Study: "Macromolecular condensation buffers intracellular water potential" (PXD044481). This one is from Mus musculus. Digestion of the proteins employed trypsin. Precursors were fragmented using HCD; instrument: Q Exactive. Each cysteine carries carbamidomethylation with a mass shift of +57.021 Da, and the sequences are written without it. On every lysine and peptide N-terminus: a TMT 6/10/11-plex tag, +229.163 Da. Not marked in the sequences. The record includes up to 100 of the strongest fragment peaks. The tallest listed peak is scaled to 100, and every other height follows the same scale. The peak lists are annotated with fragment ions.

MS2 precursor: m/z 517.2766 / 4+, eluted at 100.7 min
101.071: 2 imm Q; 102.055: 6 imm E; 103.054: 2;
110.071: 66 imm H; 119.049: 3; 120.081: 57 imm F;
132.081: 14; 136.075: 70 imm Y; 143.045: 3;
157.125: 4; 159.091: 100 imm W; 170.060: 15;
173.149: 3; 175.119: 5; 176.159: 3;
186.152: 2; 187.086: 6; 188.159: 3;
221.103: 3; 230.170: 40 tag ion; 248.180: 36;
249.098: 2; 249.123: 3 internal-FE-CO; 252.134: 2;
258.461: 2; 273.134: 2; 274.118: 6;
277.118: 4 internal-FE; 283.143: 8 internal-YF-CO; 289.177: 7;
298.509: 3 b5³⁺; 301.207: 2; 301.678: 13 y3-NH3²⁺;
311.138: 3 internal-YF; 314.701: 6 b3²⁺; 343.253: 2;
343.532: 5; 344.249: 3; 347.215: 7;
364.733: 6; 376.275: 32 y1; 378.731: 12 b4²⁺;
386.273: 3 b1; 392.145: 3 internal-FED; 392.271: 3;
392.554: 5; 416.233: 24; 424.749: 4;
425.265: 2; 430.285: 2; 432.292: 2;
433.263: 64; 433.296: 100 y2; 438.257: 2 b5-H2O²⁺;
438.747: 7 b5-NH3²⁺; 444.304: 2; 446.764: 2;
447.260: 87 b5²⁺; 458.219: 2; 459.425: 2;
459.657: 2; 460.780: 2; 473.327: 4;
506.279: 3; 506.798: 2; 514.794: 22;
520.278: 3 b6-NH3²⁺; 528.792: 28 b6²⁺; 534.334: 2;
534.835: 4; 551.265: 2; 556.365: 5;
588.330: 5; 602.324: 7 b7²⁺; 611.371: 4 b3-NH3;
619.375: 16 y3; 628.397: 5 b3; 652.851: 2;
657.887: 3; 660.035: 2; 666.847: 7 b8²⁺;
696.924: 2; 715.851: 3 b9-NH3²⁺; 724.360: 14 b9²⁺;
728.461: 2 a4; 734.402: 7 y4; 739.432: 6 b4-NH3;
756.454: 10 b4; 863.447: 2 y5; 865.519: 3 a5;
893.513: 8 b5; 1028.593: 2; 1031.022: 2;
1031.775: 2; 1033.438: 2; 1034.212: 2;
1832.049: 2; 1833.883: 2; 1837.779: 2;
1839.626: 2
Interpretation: RIEQHYFEDWGK, 99%
Modified residues: only the fixed ones
Molecular formula: C90[13C]8H142N22[15N]2O25
Bond coverage: 10 of 11
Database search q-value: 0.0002
Protein match: Metaxin-2 (Mtx2, O88441)
Precursor neutral mass: 2065.077 Da
Stretches of unproven order: I2-E3